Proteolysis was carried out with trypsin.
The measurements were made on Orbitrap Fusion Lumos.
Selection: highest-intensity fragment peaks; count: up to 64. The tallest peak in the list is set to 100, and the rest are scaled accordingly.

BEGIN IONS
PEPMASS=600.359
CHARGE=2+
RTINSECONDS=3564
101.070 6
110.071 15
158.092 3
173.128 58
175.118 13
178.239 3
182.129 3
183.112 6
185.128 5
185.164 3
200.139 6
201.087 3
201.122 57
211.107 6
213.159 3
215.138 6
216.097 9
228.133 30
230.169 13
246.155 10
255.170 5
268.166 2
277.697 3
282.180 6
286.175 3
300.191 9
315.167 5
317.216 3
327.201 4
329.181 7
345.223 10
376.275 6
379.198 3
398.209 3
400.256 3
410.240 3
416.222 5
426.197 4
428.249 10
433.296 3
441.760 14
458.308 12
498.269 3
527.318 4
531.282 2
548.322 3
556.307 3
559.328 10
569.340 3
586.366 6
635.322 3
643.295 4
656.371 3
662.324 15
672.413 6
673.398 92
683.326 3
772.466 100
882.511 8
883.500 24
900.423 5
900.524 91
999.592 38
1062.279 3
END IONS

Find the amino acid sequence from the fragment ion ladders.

Precursor: m/z 600.359; charge: 2+; neutral mass: 1198.703 Da.

The y ladder begins at 19.018 (water plus a proton) and is read from the C-terminus:
y1 175.118: +156.100 = R
y2 246.155: +71.037 = A
y3 345.223: +99.068 = V
y4 458.308: +113.085 = L/I
y5 586.366: +128.058 = Q
y6 673.398: +87.032 = S
y7 772.466: +99.068 = V
y8 900.524: +128.058 = Q
y9 999.592: +99.068 = V
Remaining mass between the last y ion and MH+: 200.12 = possibly L/I + S, or T + V (order not shown)

Starting from a proton (1.007), the b series reads from the N-terminus:
b2 201.122: +200.115 = possibly L/I + S, or T + V (order not shown)
b3 300.191: +99.069 = V
b4 428.249: +128.058 = Q
b5 527.318: +99.069 = V

Sequence with mass gaps: (200.115 Da)VQVSQLVAR. Leu and Ile weigh the same, so both are written L.

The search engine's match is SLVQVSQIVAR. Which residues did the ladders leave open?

- SL: calculated 200.116, observed 200.115
Its calculated mass is 1198.703 Da, and the precursor gives 1198.703.

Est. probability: 0.99
Peak labels: [(175.12, "y1 +R"), (246.16, "y2 +A"), (345.22, "y3 +V"), (458.31, "y4 +I"), (586.37, "y5 +Q"), (673.40, "y6 +S"), (772.47, "y7 +V"), (900.52, "y8 +Q"), (999.59, "y9 +V"), (201.12, "b2 +SL"), (300.19, "b3 +V"), (428.25, "b4 +Q"), (527.32, "b5 +V"), (158.09, "y1-NH3"), (569.34, "y5-NH3"), (656.37, "y6-NH3"), (882.51, "y8-H2O"), (883.50, "y8-NH3"), (441.76, "y8-H2O^2"), (183.11, "b2-H2O"), (282.18, "b3-H2O"), (410.24, "b4-H2O"), (173.13, "a2"), (400.26, "a4"), (185.16, "LV-CO internal"), (200.14, "VQ-CO internal"), (213.16, "LV internal"), (216.10, "SQ internal"), (228.13, "VQ internal"), (315.17, "QVS internal"), (327.20, "VQV internal"), (329.18, "SQI internal"), (101.07, "imm Q")]